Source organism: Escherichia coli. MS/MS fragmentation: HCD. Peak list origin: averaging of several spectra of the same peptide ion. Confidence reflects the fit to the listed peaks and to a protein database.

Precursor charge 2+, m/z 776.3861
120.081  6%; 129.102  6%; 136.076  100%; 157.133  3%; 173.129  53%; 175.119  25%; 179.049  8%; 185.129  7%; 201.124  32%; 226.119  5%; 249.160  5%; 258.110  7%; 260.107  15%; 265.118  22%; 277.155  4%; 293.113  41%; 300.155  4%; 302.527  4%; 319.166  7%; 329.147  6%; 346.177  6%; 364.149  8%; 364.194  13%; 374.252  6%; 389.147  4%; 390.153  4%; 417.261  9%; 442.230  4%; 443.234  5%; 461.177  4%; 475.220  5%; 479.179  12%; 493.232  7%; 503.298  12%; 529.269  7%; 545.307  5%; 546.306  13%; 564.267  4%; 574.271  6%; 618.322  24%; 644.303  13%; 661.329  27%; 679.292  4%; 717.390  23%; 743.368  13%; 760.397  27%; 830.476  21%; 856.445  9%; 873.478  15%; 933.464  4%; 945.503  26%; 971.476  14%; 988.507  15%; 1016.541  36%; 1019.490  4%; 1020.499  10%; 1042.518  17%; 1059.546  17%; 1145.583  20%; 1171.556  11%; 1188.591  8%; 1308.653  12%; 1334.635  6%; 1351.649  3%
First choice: SLYEADLVDEAKR(+43.01)
How sure: almost certain
Chemical formula: C66H106N18O25
Calculated monoisotopic mass: 1550.7577 Da
Backbone bonds with an ion: 10 of 12
Taxon: Escherichia coli
Fragment matches: 136.076: imm. Y; 173.129: a2; 293.113: int(YE); 201.124: b2; 661.329: y5; 760.397: y6; 265.118: int(YE-28); 1042.518: y9-17; 1059.546: y9; 988.507: y8; 873.478: y7; 971.476: y8-17; 546.306: y4; 644.303: y5-17; 743.368: y6-17; 479.179: int(YEAD); 1171.556: y10-17; 856.445: y7-17; 417.261: y3; 364.149: int(YEA); 1188.591: y10; 493.232: b4; 529.269: y4-17; 1334.635: b12; 346.177: b3-18; 249.160: int(LY-28); 475.220: b4-18; 564.267: b5; 679.292: b6; 300.155: int(ADL); 277.155: int(LY); 1351.649: y11